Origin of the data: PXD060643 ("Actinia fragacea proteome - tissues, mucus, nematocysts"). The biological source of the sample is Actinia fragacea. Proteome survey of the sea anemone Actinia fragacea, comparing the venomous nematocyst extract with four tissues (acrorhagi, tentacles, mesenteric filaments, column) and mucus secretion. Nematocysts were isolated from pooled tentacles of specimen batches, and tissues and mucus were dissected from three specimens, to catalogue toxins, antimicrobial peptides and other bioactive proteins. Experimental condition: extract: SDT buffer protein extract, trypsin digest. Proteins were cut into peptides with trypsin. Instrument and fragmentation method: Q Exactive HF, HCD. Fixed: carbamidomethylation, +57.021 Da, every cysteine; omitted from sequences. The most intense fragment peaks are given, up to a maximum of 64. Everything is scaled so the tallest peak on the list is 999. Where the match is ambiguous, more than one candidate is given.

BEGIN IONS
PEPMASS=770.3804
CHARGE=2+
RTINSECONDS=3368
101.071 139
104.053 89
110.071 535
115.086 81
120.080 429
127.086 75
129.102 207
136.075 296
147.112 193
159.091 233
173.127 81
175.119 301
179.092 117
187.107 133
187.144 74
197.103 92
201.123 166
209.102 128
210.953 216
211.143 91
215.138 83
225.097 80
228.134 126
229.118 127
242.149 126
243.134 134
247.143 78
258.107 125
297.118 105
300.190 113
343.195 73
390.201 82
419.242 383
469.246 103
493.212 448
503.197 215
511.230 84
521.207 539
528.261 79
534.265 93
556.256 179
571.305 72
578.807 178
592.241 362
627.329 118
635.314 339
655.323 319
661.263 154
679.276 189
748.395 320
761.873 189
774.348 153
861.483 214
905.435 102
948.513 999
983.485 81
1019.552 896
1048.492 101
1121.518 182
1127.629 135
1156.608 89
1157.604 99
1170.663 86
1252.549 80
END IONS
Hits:
* (pyro)-QGQSHASLITDMLR (99%)
Modifications: cyclisation to pyroglutamate on the N-terminus; Molecular formula: C64H106N20O22S; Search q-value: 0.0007; Protein: Dynein assembly factor 1, axonemal-like (LOC116306433, A0A6P8IYV9); Neutral mass: 1538.746 Da; Stretches of unproven order: Q1-Q3
Fragment assignments:
m/z 101.071: imm. Q
m/z 104.053: imm. M
m/z 110.071: imm. H
m/z 173.127: int SL-28
m/z 175.119: y1
m/z 187.144: int IT-28
m/z 197.103: int SH-28
m/z 201.123: int SL
m/z 209.102: int HA
m/z 215.138: int IT
m/z 225.097: int SH
m/z 297.118: b3
m/z 419.242: y3
m/z 493.212: a5
m/z 503.197: b5-18
m/z 521.207: b5
m/z 534.265: y4
m/z 578.807: y10(2+)
m/z 592.241: b6
m/z 635.314: y5
m/z 661.263: b7-18
m/z 679.276: b7
m/z 748.395: y6
m/z 761.873: prec-17(2+)
m/z 774.348: b8-18
m/z 861.483: y7
m/z 905.435: b9
m/z 948.513: y8
m/z 1019.552: y9
m/z 1121.518: b11
m/z 1156.608: y10
m/z 1157.604: y10 isotope
m/z 1252.549: b12